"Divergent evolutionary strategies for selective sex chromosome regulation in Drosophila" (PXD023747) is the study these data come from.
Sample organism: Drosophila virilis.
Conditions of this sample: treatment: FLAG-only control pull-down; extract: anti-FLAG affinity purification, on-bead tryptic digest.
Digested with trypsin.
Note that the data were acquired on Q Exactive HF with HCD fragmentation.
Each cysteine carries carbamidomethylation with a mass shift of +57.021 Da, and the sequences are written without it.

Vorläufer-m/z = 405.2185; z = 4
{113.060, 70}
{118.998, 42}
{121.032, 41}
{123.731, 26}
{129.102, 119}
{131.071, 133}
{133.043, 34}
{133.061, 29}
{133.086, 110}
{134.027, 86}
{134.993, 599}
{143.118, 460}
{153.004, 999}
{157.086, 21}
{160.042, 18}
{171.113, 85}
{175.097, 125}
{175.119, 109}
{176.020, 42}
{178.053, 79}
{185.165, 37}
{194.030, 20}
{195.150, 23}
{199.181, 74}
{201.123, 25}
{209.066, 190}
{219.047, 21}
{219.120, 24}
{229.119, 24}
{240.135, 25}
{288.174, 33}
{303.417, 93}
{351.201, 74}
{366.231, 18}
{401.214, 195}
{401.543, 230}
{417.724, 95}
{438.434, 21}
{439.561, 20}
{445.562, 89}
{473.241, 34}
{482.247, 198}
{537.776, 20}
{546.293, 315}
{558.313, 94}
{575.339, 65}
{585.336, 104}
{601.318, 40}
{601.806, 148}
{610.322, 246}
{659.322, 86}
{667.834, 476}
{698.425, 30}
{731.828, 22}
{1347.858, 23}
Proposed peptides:
1. AVIDQKECVPFRR, probability 0.99
Modified residues: only the fixed ones | Molecular formula: C70H116N22O20S | Theoretical neutral mass: 1616.8457 Da | Explained intensity: 41% | Bond coverage: 8 of 12 | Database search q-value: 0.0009 | Protein match: Large ribosomal subunit protein uL22 (Dvir\GJ16610, B4M6M3) | Residues: 50-62
Labelled peaks: 133.043: imm(C(cam)) | 143.118: a2 | 171.113: b2 | 175.119: y1 | 201.123: internal ID-CO | 229.119: internal ID | 288.174: y4^2 | 417.724: y6^2 | 445.562: y10^3 | 473.241: y7-H2O^2 | 482.247: y7^2 | 537.776: y8-NH3^2 | 546.293: y8^2 | 558.313: y4-NH3 | 575.339: y4 | 601.318: y9-H2O^2 | 601.806: y9-NH3^2 | 610.322: y9^2 | 659.322: y10-NH3^2 | 667.834: y10^2